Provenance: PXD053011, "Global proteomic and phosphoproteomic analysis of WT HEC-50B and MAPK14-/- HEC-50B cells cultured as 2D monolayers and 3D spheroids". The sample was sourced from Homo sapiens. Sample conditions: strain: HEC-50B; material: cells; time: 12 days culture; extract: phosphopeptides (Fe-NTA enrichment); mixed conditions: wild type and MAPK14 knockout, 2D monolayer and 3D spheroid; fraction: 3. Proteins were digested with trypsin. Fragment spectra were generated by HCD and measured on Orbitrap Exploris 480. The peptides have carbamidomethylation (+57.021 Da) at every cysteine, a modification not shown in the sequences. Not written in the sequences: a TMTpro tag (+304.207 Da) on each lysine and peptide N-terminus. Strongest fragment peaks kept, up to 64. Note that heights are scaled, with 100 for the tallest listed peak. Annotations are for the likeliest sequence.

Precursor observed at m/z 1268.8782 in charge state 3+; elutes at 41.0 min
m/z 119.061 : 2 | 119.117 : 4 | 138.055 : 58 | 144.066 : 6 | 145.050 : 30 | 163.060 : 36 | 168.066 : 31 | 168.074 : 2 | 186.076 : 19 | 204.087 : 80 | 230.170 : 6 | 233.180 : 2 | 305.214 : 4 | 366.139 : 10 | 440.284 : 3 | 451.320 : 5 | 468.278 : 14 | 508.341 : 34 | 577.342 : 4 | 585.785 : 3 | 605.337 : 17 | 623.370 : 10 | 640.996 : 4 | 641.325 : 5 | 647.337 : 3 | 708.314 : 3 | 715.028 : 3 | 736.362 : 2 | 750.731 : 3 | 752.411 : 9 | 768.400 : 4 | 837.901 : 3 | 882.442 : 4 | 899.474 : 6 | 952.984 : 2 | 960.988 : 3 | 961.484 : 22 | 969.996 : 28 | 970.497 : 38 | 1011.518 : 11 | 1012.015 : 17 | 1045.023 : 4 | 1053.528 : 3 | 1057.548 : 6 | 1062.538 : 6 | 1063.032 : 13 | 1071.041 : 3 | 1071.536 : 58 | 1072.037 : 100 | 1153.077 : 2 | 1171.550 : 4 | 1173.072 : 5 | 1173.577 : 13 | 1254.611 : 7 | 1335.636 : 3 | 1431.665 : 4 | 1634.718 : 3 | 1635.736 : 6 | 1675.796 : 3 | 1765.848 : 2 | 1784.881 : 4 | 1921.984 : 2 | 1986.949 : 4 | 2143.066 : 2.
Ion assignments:
y1 +K: 451.320
y2 +G: 508.341
y3 +D: 623.370
y4 +E: 752.411
y5 +F: 899.474
y7 +GT: 1057.548
y10²⁺ +HYN: 736.362
b1 +Y: 468.278
b2 +H: 605.337
b3 +Y: 768.400
b4 +N: 882.442
b7-NH3²⁺: 585.785
a1: 440.284
a2: 577.342
oxonium HexNAc fragment: 138.055
oxonium HexNAc fragment: 144.066
oxonium HexNAc-2H2O: 168.066
oxonium HexNAc-H2O: 186.076
oxonium HexNAc: 204.087
oxonium HexHexNAc: 366.139
Y0²⁺: 969.996
Y1²⁺: 1071.536
Y2²⁺: 1173.072
intact tag: 305.214
Y0²⁺+i: 970.497
Y1²⁺+i: 1072.037
Y2²⁺+i: 1173.577
Peptide call: YHYN[Glycan:HexNAc2Hex9]GTFEDGK with an M+1 precursor [good, 90%]
PTMs: an N-glycan of composition HexNAc2Hex9 on N4 | Molecular formula: C146[13C]14H245N19[15N]4O81 | Calculated monoisotopic mass: 3802.6110 Da | Bonds covered: 9 of 10 | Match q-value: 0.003 | Source protein: Peptidyl-prolyl cis-trans isomerase FKBP10 (FKBP10, Q96AY3) | Protein positions: 67-77 | Neutral mass: 3803.613 Da (M+1 peak) | Order taken from the database: G5-T6